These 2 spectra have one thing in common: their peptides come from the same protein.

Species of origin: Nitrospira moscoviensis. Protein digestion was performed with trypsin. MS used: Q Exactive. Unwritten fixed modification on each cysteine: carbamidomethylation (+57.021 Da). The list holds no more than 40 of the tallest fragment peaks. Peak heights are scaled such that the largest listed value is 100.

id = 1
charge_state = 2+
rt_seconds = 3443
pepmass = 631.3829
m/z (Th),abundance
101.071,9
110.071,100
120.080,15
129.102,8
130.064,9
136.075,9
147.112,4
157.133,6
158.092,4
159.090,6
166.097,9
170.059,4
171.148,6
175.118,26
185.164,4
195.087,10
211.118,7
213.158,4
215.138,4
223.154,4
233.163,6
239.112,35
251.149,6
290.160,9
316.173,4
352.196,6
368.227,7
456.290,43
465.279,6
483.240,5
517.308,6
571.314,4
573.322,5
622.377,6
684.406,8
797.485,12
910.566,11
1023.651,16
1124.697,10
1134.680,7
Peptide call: HTLLIIDAPIR
Estimated probability: 0.99
Marked peaks:
175.118: y1 +R
456.290: y4 +API
571.314: y5 +D
684.406: y6 +I
797.485: y7 +I
910.566: y8 +L
1023.651: y9 +L
1124.697: y10 +T
239.112: b2 +HT
352.196: b3 +L
465.279: b4 +L
158.092: y1-NH3
368.227: y3-NH3
211.118: a2
622.377: precursor-H2O++
215.138: int. TL
110.071: imm(H)

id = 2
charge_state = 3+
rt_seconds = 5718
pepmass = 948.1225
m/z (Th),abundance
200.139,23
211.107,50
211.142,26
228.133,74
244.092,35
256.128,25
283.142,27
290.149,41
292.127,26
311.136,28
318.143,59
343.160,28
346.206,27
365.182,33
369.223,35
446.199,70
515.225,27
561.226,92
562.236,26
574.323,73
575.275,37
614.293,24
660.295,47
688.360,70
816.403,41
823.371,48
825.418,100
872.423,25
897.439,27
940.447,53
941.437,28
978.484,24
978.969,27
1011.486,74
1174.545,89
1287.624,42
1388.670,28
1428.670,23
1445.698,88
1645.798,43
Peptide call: LNPGYQDVYFSLGTLYADHLNDQAK
Estimated probability: 0.99
Marked peaks:
346.206: y3 +QAK
575.275: y5 +ND
688.360: y6 +L
825.418: y7 +H
940.447: y8 +D
1011.486: y9 +A
1174.545: y10 +Y
1287.624: y11 +L
1388.670: y12 +T
1445.698: y13 +G
1645.798: y15 +SL
978.484: y17++ +YF
228.133: b2 +LN
1428.670: y13-NH3
211.107: b2-NH3
365.182: b4-NH3
200.139: a2
244.092: int. QD
283.142: int. YF-CO
292.127: int. YQ
311.136: int. YF
318.143: int. PGY
343.160: int. QDV
446.199: int. PGYQ
561.226: int. PGYQD
660.295: int. PGYQDV

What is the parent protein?
Peptidase C14 caspase domain-containing protein (NITMOv2_3180, A0A0K2GFF4).

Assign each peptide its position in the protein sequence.
HTLLIIDAPIR (163-173), LNPGYQDVYFSLGTLYADHLNDQAK (400-424).

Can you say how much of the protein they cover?
8% of the protein: 36 of 457 residues.